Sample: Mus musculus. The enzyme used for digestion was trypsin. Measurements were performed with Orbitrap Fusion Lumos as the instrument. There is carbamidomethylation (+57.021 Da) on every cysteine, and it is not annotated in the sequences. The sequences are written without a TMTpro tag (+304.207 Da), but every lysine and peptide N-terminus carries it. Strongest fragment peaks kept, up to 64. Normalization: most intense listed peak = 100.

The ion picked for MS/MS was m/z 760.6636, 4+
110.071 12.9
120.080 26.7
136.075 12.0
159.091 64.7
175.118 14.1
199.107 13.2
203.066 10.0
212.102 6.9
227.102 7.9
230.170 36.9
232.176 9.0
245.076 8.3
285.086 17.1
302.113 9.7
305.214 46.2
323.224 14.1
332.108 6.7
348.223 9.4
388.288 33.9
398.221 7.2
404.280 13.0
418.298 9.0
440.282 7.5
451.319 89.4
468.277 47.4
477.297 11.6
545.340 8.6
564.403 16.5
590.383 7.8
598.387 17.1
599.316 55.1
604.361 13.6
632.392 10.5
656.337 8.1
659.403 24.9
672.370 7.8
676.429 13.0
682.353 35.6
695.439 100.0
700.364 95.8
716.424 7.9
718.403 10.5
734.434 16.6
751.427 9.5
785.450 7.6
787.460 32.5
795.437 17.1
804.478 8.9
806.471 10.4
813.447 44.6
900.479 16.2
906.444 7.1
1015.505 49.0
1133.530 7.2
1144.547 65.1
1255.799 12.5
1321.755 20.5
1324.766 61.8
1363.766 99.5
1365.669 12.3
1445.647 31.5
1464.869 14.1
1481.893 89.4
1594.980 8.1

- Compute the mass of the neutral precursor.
  3038.625 Da, where the mass equals 4 times (m/z − 1.00728).

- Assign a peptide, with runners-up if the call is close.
  YMTISDEWDIPEKQPFK
How sure: very high

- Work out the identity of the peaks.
  imm(F)	120.080
imm(Y)	136.075
imm(W)	159.091
int. PE-CO	199.107
int. SD	203.066
int. PE	227.102
int. DE	245.076
int. WD	302.113
intact tag	305.214
int. SDE	332.108
y3²⁺	348.223
a1	440.282
y1	451.319
b1	468.277
y2	598.387
b2	599.316
int. PEK	659.403
a3	672.370
b3-H2O	682.353
y3	695.439
b3	700.364
a4	785.450
int. PEKQ	787.460
b4-H2O	795.437
y4-NH3	806.471
b4	813.447
b5	900.479
b6	1015.505
b7	1144.547
y5	1255.799
b9	1445.647
y7-NH3	1464.869
y7	1481.893
y8	1594.980

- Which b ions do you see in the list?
  b1, b2, b3, b4, b5, b6, b7 and b9.

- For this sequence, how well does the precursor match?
  Expected m/z 760.6634; deviation +0.3 ppm.

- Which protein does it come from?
  Eukaryotic translation initiation factor 3 subunit B (Eif3b, Q8JZQ9), residues 261 to 277.